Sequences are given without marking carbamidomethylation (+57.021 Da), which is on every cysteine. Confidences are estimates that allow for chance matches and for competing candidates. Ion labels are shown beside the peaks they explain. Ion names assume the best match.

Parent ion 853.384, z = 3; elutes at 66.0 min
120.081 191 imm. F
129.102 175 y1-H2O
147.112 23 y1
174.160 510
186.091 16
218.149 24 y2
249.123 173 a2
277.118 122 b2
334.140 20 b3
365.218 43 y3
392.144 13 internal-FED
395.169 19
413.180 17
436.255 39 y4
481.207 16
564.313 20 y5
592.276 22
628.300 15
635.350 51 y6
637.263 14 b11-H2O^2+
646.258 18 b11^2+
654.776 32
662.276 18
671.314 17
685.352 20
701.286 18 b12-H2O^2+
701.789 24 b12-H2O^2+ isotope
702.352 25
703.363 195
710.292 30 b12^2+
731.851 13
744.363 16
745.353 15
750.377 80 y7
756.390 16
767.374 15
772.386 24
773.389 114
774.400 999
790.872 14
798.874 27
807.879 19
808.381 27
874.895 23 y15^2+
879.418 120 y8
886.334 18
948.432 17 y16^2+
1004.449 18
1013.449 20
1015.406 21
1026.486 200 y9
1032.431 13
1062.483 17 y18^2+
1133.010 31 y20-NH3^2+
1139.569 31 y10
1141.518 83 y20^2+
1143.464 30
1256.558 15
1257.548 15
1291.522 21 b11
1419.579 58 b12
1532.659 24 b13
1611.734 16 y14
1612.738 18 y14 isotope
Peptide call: FEGTVEFHNDDQIFEDAQAFAK
ID confidence: almost certain, 99%
PTMs: none | Monoisotopic mass: 2557.1397 Da | Matched intensity: 42% | Observed mass: 2557.130 Da | Order not shown by the fragments: F1-E2, V5-E6, N9-D11

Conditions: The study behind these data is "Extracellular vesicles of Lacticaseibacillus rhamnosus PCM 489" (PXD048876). Extracellular vesicles were isolated from Lacticaseibacillus rhamnosus PCM 489 grown on MRS agar and their protein cargo was identified by shotgun proteomics. This dataset holds the L. rhamnosus vesicle proteome; there is no comparison group within it. Sample conditions: organism: Lacticaseibacillus rhamnosus; strain: PCM 489; material: extracellular vesicles; medium: MRS agar. Digestion enzyme: trypsin. Instrument = Q Exactive HF.